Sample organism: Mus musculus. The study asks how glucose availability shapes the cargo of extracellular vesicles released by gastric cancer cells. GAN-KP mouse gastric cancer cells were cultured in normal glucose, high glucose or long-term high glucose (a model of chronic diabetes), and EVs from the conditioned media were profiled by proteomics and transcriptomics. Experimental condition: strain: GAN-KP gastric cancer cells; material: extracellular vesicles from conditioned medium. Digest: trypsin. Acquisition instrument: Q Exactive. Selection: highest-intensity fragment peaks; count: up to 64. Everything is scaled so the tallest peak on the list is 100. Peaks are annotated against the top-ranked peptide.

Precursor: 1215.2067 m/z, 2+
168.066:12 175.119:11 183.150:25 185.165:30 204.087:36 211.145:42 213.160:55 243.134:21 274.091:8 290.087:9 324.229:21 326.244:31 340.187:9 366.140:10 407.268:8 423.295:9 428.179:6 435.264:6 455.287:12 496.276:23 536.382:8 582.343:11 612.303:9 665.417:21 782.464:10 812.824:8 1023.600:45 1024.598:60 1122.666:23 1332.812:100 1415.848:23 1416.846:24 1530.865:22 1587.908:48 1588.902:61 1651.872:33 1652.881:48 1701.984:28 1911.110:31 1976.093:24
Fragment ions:
y12	1332.81
b2	213.16
y15 M+1	1652.88
y9	1023.60
y15	1651.87
y18-CH4SO	1911.11
b3	326.24
a2	185.17
y13-CH4SO M+1	1416.85
y10	1122.67
y13-CH4SO	1415.85
PLIGD internal	496.28
y14-CH4SO	1530.87
PLI internal	324.23
b6	665.42
b4	455.29
y1	175.12
y4	582.34
y6	782.46
LEP internal	340.19
y3	435.26
Proposed peptide: VILEPLIGDM(+15.99)PLVGALSIFFLR
Estimated probability: 99%
Not ruled out: none in contention
Modifications: oxidation on M10 | Error: +7.6 ppm | Backbone bonds with an ion: 12 of 21 | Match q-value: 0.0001 | Precursor neutral mass: 2428.399 Da | Order not shown by the fragments: V1-I2, P5-L6, G8-M10, P11-L12, G14-L16, S17-I18, F20-L21